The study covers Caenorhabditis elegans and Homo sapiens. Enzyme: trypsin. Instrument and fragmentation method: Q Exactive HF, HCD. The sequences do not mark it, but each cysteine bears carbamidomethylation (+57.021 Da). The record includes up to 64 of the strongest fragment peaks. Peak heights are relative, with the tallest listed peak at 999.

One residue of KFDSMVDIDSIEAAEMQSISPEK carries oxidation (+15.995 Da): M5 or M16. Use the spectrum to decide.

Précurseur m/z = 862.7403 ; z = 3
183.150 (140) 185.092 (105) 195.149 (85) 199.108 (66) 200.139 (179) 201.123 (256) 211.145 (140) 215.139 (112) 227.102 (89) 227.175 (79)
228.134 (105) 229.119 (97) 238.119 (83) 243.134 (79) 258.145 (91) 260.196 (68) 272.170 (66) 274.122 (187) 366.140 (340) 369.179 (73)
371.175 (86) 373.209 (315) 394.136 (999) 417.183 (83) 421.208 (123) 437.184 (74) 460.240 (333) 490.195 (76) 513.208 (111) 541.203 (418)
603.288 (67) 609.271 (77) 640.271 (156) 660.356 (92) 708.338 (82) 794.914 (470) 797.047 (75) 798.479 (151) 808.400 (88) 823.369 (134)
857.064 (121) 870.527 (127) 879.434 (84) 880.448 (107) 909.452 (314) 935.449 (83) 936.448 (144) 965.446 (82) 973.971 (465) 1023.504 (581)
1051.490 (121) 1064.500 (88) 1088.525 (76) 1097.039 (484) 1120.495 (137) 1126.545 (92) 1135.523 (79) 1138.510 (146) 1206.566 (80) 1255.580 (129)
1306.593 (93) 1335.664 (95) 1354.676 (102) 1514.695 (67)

It is on M16, making the peptide KFDSMVDIDSIEAAEM[Oxidation]QSISPEK. Ion(s) b7 at 823.369, b8 at 936.448 and b10 at 1138.510: match for M16, no match for M5.

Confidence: very high
What each peak is: 373.21 = y3 +PEK, 460.24 = y4 +S, 660.36 = y6 +SI, 935.45 = y8 +M[Oxidation]Q, 1064.50 = y9 +E, 1135.52 = y10 +A, 1206.57 = y11 +A, 609.27 = b5, 708.34 = b6 +V, 823.37 = b7 +D, 936.45 = b8 +I, 1138.51 = b10 +DS, 258.15 = y2-H2O, 1120.50 = b10-H2O, 857.06 = p-NH3^3